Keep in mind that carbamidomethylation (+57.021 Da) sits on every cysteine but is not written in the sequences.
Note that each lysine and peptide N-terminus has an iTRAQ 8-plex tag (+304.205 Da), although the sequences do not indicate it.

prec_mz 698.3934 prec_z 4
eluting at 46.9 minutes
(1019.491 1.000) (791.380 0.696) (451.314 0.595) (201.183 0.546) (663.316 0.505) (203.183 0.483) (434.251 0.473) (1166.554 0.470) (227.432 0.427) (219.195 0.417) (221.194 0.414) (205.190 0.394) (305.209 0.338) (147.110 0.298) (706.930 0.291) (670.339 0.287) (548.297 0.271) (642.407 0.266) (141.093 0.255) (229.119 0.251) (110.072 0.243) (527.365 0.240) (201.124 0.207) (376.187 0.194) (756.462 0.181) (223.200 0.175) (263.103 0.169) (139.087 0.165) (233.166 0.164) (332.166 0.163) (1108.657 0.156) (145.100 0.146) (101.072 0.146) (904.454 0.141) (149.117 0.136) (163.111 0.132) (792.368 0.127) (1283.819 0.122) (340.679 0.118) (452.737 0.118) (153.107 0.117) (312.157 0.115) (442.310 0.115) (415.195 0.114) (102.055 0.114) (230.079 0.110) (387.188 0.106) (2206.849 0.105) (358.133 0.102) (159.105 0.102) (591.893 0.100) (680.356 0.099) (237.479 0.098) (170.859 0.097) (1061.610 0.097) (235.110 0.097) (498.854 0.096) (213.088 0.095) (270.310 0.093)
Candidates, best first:
#1 ENDQLDFIVETEGLKK: 99%
Modified residues: only the fixed ones | Molecular formula: C103[13C]21H204N29[15N]3O39 | Calculated monoisotopic mass: 2789.5579 Da | Mass error: -4.8 ppm | Share of listed intensity explained: 51% | Bonds covered: 15 of 15 | Precursor neutral mass: 2789.544 Da
Peaks accounted for: imm Q 101.072, imm E 102.055, int LD-CO 201.124, int LD 229.119, int DF 263.103, tag ion 305.209, int NDQ 358.133, int LDF 376.187, b1 434.251, y2++ 442.310, y1 451.314, y3++ 498.854, y4++ 527.365, b2 548.297, y5++ 591.893, y6++ 642.407, b3 663.316, y7++ 706.930, y8++ 756.462, b4 791.380, b5 904.454, b6 1019.491, b7 1166.554, y6 1283.819

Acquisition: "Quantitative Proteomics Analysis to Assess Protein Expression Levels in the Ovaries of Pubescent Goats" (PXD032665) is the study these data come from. The analysed material came from Capra hircus. Experimental condition: strain: Anhui white goat; material: ovary; itraq mix: prepubertal and pubertal ovaries. Proteolytic enzyme: trypsin. Instrument for these spectra: Q Exactive HF.